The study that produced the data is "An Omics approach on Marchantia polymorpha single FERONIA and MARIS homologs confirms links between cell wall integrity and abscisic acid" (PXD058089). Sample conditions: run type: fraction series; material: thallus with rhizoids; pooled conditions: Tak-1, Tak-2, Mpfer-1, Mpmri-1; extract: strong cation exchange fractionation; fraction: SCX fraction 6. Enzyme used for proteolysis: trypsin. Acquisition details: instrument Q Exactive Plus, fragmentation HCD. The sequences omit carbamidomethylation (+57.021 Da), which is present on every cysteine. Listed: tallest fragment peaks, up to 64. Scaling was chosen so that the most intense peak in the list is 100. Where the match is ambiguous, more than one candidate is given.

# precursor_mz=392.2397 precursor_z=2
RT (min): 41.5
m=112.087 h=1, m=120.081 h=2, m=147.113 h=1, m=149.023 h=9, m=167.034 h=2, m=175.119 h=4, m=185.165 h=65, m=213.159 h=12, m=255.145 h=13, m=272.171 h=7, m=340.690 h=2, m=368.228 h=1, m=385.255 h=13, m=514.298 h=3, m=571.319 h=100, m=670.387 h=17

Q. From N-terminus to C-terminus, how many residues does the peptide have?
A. Length: 7 residues.

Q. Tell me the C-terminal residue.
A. Arginine [R].

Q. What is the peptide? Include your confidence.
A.
#1 LVGEIPR [near certain, 99%]

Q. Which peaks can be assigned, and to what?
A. 112.087 (imm(R-NH3)) | 175.119 (y1+) | 185.165 (a2+) | 213.159 (b2+) | 255.145 (y2-NH3+) | 272.171 (y2+) | 368.228 (y3-NH3+) | 385.255 (y3+) | 514.298 (y4+) | 571.319 (y5+) | 670.387 (y6+)

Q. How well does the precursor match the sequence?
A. The error is -0.2 ppm, given a calculated m/z of 392.2398.